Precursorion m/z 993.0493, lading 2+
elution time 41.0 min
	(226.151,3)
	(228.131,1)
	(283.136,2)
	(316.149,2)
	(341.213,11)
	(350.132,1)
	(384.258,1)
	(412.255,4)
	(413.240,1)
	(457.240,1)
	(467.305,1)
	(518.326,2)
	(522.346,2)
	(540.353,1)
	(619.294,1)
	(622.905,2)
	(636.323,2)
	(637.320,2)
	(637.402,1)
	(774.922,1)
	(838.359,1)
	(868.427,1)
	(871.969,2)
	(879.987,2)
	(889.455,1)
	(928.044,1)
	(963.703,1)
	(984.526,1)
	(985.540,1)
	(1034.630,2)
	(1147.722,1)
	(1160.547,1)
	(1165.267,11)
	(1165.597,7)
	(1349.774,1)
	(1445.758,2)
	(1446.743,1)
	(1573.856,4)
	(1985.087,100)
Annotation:
m/z 636.323: y5
m/z 1445.758: y13
m/z 1573.856: y14
m/z 228.131: b2
m/z 341.213: b3
m/z 412.255: b4
m/z 540.353: b5
m/z 637.402: b6
m/z 1034.630: b10
m/z 1147.722: b11
m/z 1349.774: b13
m/z 619.294: y5-NH3
m/z 522.346: b5-H2O
m/z 384.258: a4
m/z 984.526: parent-NH3++
m/z 1985.087: parent
Plausible peptides: {"NLLAKPANLVISDFNMPK": "90%"}
Elemental formula: C90H149N23O25S
Calculated mass: 1984.0816 Da
Error: +1.2 ppm
Cleavages seen: 8 of 17
Protein: Chemotaxis receiver domain protein cheYII (CCNA_00446, A0A0H3C4P3)
Organism: Caulobacter vibrioides
Observed mass: 1984.084 Da
Residues the ladder does not order: N1-L2, A7-V10, S12-D13, F14-K18

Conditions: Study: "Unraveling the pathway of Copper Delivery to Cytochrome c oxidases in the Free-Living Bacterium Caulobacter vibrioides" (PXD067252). The sample was taken from Caulobacter vibrioides NA1000. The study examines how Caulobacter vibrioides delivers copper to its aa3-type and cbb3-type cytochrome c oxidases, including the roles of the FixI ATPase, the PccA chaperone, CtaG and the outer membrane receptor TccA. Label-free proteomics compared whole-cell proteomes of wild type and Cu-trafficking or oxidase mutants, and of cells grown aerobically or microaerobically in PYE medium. Sample conditions: strain: NA1000; material: whole cells. Digestion: trypsin. Data were collected on timsTOF Pro.